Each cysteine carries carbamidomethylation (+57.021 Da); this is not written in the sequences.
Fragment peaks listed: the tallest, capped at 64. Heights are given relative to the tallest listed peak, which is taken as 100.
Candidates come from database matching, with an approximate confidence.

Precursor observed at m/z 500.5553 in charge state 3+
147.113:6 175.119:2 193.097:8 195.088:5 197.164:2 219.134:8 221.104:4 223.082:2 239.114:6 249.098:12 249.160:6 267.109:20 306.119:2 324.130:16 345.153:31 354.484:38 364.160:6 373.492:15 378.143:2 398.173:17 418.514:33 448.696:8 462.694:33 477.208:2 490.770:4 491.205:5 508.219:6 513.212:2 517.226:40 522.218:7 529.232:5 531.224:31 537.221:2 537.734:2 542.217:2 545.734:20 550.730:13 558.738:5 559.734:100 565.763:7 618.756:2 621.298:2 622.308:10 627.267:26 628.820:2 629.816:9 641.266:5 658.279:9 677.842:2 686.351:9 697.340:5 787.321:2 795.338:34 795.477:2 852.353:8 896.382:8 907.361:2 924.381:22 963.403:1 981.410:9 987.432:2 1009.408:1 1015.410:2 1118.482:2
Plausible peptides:
1) HEERQDEHGYIS (prob. 99%)
Elemental formula: C62H90N20O24
Theoretical neutral mass: 1498.6437 Da
Share of listed intensity explained: 48%
Bonds covered: 6 of 11
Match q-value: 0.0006
Protein's organism: Equus caballus
Observed mass: 1498.644 Da
Specificity: one end was not made by the enzyme
Ions assigned: 559.73 is b9++ | 795.34 is b6 | 462.69 is b7++ | 531.22 is b8++ | 924.38 is b7 | 267.11 is b2 | 398.17 is b6++ | 324.13 is int(EHG) | 550.73 is b9-H2O++ | 249.10 is b2-H2O | 219.13 is y2 | 896.38 is a7 | 522.22 is b8-H2O++ | 239.11 is a2 | 195.09 is int(HG) | 641.27 is b10++ | 306.12 is int(EHG-H2O) | 378.14 is b3-H2O | 907.36 is b7-NH3

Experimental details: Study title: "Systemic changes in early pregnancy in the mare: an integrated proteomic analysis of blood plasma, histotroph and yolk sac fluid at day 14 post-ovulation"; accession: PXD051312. Sample species: Equus caballus. The digest was prepared with trypsin. Fragmentation was carried out by HCD.